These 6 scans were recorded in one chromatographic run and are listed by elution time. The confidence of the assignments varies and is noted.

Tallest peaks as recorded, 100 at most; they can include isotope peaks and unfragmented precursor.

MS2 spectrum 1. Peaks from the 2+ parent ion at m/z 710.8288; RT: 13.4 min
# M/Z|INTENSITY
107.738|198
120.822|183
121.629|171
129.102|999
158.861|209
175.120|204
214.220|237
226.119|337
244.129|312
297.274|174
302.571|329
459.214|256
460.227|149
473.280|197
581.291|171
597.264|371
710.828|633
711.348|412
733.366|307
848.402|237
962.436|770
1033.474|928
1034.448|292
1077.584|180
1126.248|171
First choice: none found

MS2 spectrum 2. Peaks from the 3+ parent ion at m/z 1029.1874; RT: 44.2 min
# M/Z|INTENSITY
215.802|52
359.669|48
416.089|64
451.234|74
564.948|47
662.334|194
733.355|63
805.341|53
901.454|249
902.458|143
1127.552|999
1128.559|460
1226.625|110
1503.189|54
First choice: HASVPGADLGQGGSQHGQRITQAPGEDRTR as its M+2 isotope
Estimated confidence: 40%
Labelled peaks: {"733.355": "y6", "901.454": "y8", "451.234": "y8(2+)", "1127.552": "b23(2+)", "1226.625": "y11-17", "902.458": "y8+i"}

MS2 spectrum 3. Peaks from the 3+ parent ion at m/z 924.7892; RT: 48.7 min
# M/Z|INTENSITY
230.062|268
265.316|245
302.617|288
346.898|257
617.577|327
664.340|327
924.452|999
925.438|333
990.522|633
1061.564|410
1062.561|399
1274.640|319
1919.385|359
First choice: SMQKENEYGSTAVAGGVAGGVIGQQGFK as its M+2 isotope
Estimated confidence: 60%
Labelled peaks: {"664.340": "y6", "990.522": "y10", "1061.564": "y11", "1062.561": "y11+i"}

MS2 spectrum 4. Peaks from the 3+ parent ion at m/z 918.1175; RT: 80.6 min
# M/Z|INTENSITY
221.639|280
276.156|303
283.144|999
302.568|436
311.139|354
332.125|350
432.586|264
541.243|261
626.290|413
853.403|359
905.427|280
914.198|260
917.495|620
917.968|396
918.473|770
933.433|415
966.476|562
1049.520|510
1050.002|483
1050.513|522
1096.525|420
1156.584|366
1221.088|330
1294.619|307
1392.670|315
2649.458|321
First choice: YFETLPYRLDESTGLIDYDALEK as its M+1 isotope
Estimated confidence: 90%
Labelled peaks: {"276.156": "y2", "853.403": "y7", "966.476": "y8", "1049.520": "y18(2+)", "1156.584": "y20(2+)", "1221.088": "y21(2+)", "1294.619": "y22(2+)", "311.139": "b2", "221.639": "y4-18(2+)", "283.144": "a2"}

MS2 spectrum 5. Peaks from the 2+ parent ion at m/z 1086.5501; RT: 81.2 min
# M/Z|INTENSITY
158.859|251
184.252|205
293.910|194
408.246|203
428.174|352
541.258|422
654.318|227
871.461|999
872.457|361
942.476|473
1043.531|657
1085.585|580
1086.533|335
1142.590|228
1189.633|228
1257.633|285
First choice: DTGATILELDVTAPQAELDAK as its M+1 isotope
Estimated confidence: 90%
Labelled peaks: {"871.461": "y8", "942.476": "y9", "1043.531": "y10", "1142.590": "y11", "1257.633": "y12", "428.174": "b5-18", "541.258": "b6-18", "872.457": "y8+i"}

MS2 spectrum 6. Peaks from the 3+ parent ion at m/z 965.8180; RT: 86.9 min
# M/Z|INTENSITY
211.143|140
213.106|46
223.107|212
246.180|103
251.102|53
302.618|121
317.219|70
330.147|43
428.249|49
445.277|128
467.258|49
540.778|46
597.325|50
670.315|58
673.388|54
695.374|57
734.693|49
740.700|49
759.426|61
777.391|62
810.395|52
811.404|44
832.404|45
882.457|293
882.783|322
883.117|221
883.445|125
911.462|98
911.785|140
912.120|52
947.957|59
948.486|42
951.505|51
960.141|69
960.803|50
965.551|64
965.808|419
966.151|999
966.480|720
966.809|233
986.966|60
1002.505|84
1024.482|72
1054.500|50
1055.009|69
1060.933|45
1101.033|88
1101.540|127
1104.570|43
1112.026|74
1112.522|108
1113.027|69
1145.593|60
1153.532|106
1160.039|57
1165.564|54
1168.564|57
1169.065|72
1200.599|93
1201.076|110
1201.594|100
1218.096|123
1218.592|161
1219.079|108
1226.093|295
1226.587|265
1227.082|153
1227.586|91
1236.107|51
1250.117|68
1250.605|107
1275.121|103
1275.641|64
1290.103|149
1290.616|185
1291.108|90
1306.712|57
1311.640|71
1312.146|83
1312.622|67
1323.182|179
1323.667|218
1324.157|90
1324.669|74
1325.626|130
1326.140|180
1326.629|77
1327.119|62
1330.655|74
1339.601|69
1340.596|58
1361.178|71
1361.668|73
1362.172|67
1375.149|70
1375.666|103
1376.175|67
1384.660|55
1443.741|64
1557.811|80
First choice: YSPIVQELRDELLWEVDDLDQAVK, carrying a sodium ion in place of a proton (+21.982 Da) at an undetermined site
Estimated confidence: 90%
Labelled peaks: {"246.180": "y2", "317.219": "y3", "445.277": "y4", "673.388": "y6", "1002.505": "y9", "1153.532": "y10", "1339.601": "y11", "670.315": "y11(2+)", "1218.096": "y20(2+)", "1323.182": "y22(2+)", "911.462": "y23(3+)", "251.102": "b2", "1201.594": "b10", "1330.655": "b11", "1443.741": "b12", "1054.500": "b17(2+)", "1112.026": "b18(2+)", "1168.564": "b19(2+)", "1226.093": "b20(2+)", "1290.103": "b21(2+)", "1325.626": "b22(2+)", "1375.149": "b23(2+)", "428.249": "y4-17", "330.147": "b3-18", "1312.622": "b11-18", "1160.039": "b19-17(2+)", "223.107": "a2", "960.141": "precursor-17(3+)", "965.808": "precursor(3+)", "211.143": "int. PI", "966.151": "precursor(3+)+i", "966.480": "precursor(3+)+2i", "966.809": "precursor(3+)+3i", "1055.009": "b17(2+)+i", "1112.522": "b18(2+)+i", "1113.027": "b18(2+)+2i", "1169.065": "b19(2+)+i", "1218.592": "y20(2+)+i", "1226.587": "b20(2+)+i", "1227.082": "b20(2+)+2i", "1227.586": "b20(2+)+3i", "1340.596": "y11+i"}

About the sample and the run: Sample: Aspergillus brasiliensis CBS 101740. Experimental condition: strain: CBS 101740; material: conidia; treatment: pulsed light; dose: 1.24 J/cm2. Peptides were generated by digestion with trypsin. Analysis was carried out on Q Exactive HF.